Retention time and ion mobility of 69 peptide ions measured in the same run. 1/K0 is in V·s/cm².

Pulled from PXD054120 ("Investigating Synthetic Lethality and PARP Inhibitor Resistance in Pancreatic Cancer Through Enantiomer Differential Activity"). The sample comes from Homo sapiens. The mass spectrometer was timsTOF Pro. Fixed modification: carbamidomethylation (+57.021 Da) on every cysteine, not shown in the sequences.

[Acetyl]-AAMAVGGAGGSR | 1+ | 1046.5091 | 25.7 min | 1.368
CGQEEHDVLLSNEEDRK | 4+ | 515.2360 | 18.7 min | 0.812
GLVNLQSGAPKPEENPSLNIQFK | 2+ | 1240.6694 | 38.7 min | 1.294
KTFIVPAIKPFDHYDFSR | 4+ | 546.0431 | 37.7 min | 0.876
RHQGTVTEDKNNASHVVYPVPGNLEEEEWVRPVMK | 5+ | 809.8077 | 34.2 min | 1.055
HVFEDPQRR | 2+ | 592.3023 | 12.2 min | 0.887
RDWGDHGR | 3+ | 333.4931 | 10.1 min | 0.677
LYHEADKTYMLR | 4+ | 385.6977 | 21.1 min | 0.749
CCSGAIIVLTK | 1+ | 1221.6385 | 30.8 min | 1.225
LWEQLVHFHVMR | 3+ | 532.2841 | 39.7 min | 0.855
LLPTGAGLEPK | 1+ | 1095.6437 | 33.8 min | 1.202
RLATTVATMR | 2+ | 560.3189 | 17.8 min | 0.910
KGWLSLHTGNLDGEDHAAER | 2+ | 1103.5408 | 26.3 min | 1.199
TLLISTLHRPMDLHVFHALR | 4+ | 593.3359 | 38.5 min | 0.891
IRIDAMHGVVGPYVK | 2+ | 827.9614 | 31.7 min | 1.101
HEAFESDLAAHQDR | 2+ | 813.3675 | 15.4 min | 1.058
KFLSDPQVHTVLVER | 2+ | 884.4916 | 28.7 min | 1.133
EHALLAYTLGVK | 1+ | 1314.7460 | 34.0 min | 1.141
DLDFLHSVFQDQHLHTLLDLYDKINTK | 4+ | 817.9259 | 55.8 min | 1.011
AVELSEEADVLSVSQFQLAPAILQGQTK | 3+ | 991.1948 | 58.8 min | 1.235
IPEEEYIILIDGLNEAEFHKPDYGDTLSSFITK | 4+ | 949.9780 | 56.3 min | 1.070
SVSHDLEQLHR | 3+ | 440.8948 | 18.2 min | 0.720
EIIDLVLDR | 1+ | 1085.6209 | 44.5 min | 1.177
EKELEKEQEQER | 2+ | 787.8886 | 7.6 min | 1.015
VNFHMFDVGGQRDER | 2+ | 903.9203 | 30.2 min | 1.166
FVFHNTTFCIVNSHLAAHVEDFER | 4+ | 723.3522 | 40.6 min | 0.981
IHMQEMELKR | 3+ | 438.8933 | 19.8 min | 0.753
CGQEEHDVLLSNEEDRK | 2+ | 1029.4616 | 18.7 min | 1.152
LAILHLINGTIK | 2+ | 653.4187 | 41.1 min | 1.017
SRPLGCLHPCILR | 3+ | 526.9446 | 25.2 min | 0.844
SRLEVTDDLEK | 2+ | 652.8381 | 23.1 min | 0.940
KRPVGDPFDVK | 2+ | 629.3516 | 19.2 min | 0.922
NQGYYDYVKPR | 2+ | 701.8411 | 22.2 min | 1.040
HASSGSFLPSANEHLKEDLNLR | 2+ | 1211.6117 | 31.3 min | 1.253
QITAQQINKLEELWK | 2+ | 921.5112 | 41.7 min | 1.201
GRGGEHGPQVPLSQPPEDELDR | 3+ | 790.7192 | 26.5 min | 0.900
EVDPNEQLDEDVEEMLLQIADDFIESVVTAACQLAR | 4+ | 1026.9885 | 59.0 min | 1.185
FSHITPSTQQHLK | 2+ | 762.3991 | 16.4 min | 1.037
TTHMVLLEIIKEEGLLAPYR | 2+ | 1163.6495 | 51.3 min | 1.341
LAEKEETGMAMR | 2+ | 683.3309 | 17.6 min | 0.982
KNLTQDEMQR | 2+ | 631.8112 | 13.6 min | 0.922
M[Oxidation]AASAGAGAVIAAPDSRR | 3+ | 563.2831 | 36.9 min | 0.857
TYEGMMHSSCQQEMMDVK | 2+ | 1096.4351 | 27.7 min | 1.219
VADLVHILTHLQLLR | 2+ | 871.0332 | 52.8 min | 1.172
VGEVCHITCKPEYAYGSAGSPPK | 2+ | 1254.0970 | 23.6 min | 1.246
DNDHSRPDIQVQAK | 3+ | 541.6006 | 16.2 min | 0.807
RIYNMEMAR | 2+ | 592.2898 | 20.1 min | 0.915
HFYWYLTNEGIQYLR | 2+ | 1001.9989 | 45.7 min | 1.183
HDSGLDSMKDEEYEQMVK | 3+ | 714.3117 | 28.3 min | 0.920
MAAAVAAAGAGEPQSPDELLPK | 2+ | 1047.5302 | 36.7 min | 1.220
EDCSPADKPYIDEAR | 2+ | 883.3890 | 21.5 min | 1.079
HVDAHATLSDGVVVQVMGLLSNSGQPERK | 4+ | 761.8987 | 46.8 min | 1.069
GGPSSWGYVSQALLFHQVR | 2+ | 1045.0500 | 45.1 min | 1.272
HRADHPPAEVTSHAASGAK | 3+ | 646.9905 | 7.5 min | 0.959
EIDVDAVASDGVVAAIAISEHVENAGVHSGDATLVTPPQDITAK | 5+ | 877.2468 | 58.6 min | 1.092
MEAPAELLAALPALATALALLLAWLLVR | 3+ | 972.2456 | 59.2 min | 1.097
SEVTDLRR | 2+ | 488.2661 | 14.3 min | 0.832
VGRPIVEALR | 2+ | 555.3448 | 23.1 min | 0.930
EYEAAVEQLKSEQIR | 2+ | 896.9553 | 30.9 min | 1.165
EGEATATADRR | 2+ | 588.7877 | 10.0 min | 0.897
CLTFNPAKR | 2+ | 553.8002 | 19.5 min | 0.915
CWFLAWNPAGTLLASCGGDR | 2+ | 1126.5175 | 58.4 min | 1.212
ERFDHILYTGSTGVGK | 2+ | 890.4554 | 28.3 min | 1.089
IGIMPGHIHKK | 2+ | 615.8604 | 13.8 min | 0.952
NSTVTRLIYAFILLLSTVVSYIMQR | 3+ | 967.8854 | 59.0 min | 1.213
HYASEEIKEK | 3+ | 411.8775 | 7.8 min | 0.745
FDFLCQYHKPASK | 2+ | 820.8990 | 26.4 min | 1.069
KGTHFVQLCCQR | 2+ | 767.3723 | 16.7 min | 1.010
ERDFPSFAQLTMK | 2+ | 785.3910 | 38.1 min | 1.046